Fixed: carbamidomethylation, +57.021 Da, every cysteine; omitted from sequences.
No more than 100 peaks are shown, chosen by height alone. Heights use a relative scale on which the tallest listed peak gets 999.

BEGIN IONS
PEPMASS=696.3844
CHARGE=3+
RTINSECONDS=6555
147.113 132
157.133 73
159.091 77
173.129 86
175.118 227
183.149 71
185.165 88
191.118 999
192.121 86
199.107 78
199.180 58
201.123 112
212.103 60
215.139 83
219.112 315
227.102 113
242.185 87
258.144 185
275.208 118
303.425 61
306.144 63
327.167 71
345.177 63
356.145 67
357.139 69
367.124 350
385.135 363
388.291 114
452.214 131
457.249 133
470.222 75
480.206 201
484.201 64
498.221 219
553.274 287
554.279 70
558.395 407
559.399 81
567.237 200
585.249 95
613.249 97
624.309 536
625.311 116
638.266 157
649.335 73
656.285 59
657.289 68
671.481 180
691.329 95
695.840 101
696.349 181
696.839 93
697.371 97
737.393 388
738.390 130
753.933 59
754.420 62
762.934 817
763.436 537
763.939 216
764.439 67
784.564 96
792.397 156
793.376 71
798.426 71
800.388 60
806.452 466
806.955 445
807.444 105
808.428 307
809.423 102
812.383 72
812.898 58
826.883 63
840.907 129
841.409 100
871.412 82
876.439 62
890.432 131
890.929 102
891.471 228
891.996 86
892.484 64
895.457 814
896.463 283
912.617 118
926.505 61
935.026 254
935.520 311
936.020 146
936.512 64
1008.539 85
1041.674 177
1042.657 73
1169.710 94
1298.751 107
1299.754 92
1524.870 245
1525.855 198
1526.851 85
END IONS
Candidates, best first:
* AFSGLSPEEQEQLIGLLKK	99%
Modifications: none | Chemical formula: C94H155N23O30 | Calculated monoisotopic mass: 2086.1310 Da | Protein: YkoM (BATR1942_04395, A0ABM5LVR3) | Position in protein: 124-142 | Protein's organism: Bacillus atrophaeus | Measured neutral mass: 2086.131 Da | Order taken from the database: G4-L5, P7-E8, G15-L16
Peaks accounted for: y1 = 147.113 | y2 = 275.208 | y3 = 388.291 | y5 = 558.395 | y6 = 671.481 | y7 = 784.564 | y8 = 912.617 | y9 = 1041.674 | y10 = 1169.710 | y11 = 1298.751 | y13 = 1524.870 | y13 2+ = 762.934 | y14 2+ = 806.452 | y17 2+ = 935.026 | y18 2+ = 1008.539 | b2 = 219.112 | b3 = 306.144 | y13-H2O 2+ = 753.933 | y13-NH3 2+ = 754.420 | a2 = 191.118 | int SGL = 258.144 | int SGLS = 345.177 | int PEE = 356.145 | int PEEQ = 484.201 | int PEEQE = 613.249 | a2 isotope = 192.121 | y5 isotope = 559.399 | y13 2+ isotope = 763.436 | y13 2+ 2nd isotope = 763.939 | y13 2+ 3rd isotope = 764.439 | y14 2+ isotope = 806.955 | y17 2+ isotope = 935.520 | y17 2+ 2nd isotope = 936.020 | y11 isotope = 1299.754

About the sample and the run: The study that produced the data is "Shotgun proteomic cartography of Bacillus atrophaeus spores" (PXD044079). The analysed material came from Bacillus atrophaeus ATCC 9372. Sample conditions: strain: ATCC 9372; material: spores; extract: SDS-PAGE single band, trypsin digest. Proteolytic enzyme: trypsin. Data were collected on Q Exactive HF.